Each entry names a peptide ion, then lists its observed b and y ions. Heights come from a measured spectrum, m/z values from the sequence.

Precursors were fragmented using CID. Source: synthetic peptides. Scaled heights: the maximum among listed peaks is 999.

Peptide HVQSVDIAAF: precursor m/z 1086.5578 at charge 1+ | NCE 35
    921.479:999 (b(9))
    850.430:729 (y(8))
    779.405:470 (b(7))
    666.321:360 (b(6))
    551.294:80 (b(5))
    536.271:30 (y(5))
    452.225:20 (b(4))
    722.372:20 (y(7))
    365.193:10 (b(3))
    949.499:10 (y(9))

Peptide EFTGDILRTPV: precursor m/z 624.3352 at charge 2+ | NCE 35
    472.288:999 (y(4))
    585.372:989 (y(5))
    1033.531:809 (b(9))
    215.139:589 (y(2))
    316.187:500 (y(3))
    932.484:470 (b(8))
    971.552:330 (y(9))
    698.456:300 (y(6))
    776.383:250 (b(7))
    663.298:240 (b(6))
    870.504:210 (y(8))
    486.280:190 (y(9) 2+)
    565.796:120 (b(10) 2+)
    550.214:90 (b(5))
    277.118:70 (b(2))
    813.483:70 (y(7))
    517.269:40 (b(9) 2+)
    378.166:30 (b(3))
    435.187:20 (b(4))

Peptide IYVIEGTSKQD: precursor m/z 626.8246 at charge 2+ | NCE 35
    560.306:999 (b(10) 2+)
    991.546:619 (b(9))
    618.350:370 (b(5))
    764.342:210 (y(7))
    277.155:200 (b(2))
    877.426:200 (y(8))
    976.495:190 (y(9))
    635.299:180 (y(6))
    376.223:170 (b(3))
    262.103:140 (y(2))
    496.277:140 (b(9) 2+)
    489.307:110 (b(4))
    477.230:90 (y(4))
    578.278:90 (y(5))
    863.451:90 (b(8))
    776.419:80 (b(7))
    390.198:70 (y(3))
    570.283:40 (y(10) 2+)
    675.371:40 (b(6))
    1119.604:30 (b(10))
    439.217:20 (y(8) 2+)

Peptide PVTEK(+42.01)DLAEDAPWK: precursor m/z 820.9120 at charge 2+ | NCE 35
    501.282:999 (y(4))
    1044.500:909 (y(9))
    430.245:849 (y(3))
    1444.695:819 (y(12))
    1140.542:809 (b(10))
    1214.605:619 (y(10))
    745.352:549 (y(6))
    929.473:509 (y(8))
    1211.579:490 (b(11))
    616.309:440 (y(5))
    712.351:400 (b(6))
    722.851:350 (y(12) 2+)
    896.472:330 (b(8))
    1343.648:270 (y(11))
    597.324:240 (b(5))
    1025.515:240 (b(9))
    427.219:120 (b(4))
    607.806:120 (y(10) 2+)
    298.176:110 (b(3))
    333.192:110 (y(2))
    1494.711:80 (b(13))
    408.698:60 (y(7) 2+)
    825.435:50 (b(7))
    772.386:40 (y(13) 2+)
    672.328:30 (y(11) 2+)
    1543.764:30 (y(13))
    413.221:10 (b(7) 2+)
    513.261:10 (b(9) 2+)
    570.775:10 (b(10) 2+)
    654.820:10 (b(12) 2+)
    1308.632:10 (b(12))

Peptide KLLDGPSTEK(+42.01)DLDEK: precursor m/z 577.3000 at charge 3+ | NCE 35
    619.293:999 (y(5))
    556.303:939 (b(10) 2+)
    789.399:909 (y(6))
    727.872:719 (b(13) 2+)
    670.359:539 (b(12) 2+)
    391.182:480 (y(3))
    471.251:480 (b(9) 2+)
    792.394:440 (b(14) 2+)
    613.817:350 (b(11) 2+)
    510.248:320 (y(8) 2+)
    276.155:280 (y(2))
    395.203:260 (y(6) 2+)
    630.801:260 (y(11) 2+)
    918.441:250 (y(7))
    470.297:240 (b(4))
    711.404:240 (b(7))
    459.724:210 (y(7) 2+)
    504.266:210 (y(4))
    688.315:200 (y(12) 2+)
    812.451:190 (b(8))
    527.319:160 (b(5))
    941.494:150 (b(9))
    355.270:120 (b(3))
    553.764:110 (y(9) 2+)
    744.857:80 (y(13) 2+)
    1019.489:70 (y(8))
    406.729:60 (b(8) 2+)
    602.291:60 (y(10) 2+)
    312.689:50 (b(6) 2+)
    356.205:50 (b(7) 2+)
    624.372:50 (b(6))
    801.399:50 (y(14) 2+)
    242.186:30 (b(2))
    1106.521:20 (y(9))
    1111.599:20 (b(10))

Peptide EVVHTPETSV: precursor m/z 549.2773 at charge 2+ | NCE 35
    532.261:999 (y(5))
    490.738:706 (b(9) 2+)
    893.436:534 (b(8))
    205.118:517 (y(2))
    792.389:310 (b(7))
    306.166:276 (y(3))
    869.436:190 (y(8))
    980.468:155 (b(9))
    566.293:138 (b(5))
    770.368:138 (y(7))
    447.222:121 (b(8) 2+)
    465.246:86 (b(4))
    633.309:69 (y(6))
    229.118:52 (b(2))
    328.187:34 (b(3))
    435.209:34 (y(4))
    396.698:17 (b(7) 2+)
    663.346:17 (b(6))

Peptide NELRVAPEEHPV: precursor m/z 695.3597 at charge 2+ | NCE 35
    588.294:999 (b(10) 2+)
    573.817:926 (y(10) 2+)
    1175.580:874 (b(10))
    1038.521:614 (b(9))
    909.479:489 (b(8))
    636.820:468 (b(11) 2+)
    683.383:291 (b(6))
    215.139:250 (y(2))
    481.241:198 (y(4))
    707.336:198 (y(6))
    638.338:114 (y(11) 2+)
    352.198:62 (y(3))
    513.278:62 (b(4))
    778.373:52 (y(7))
    612.346:42 (b(5))
    877.441:42 (y(8))
    519.764:31 (b(9) 2+)
    610.283:31 (y(5))
    357.177:21 (b(3))
    389.690:21 (y(7) 2+)
    517.275:21 (y(9) 2+)
    780.436:21 (b(7))
    1033.542:21 (y(9))
    1146.627:21 (y(10))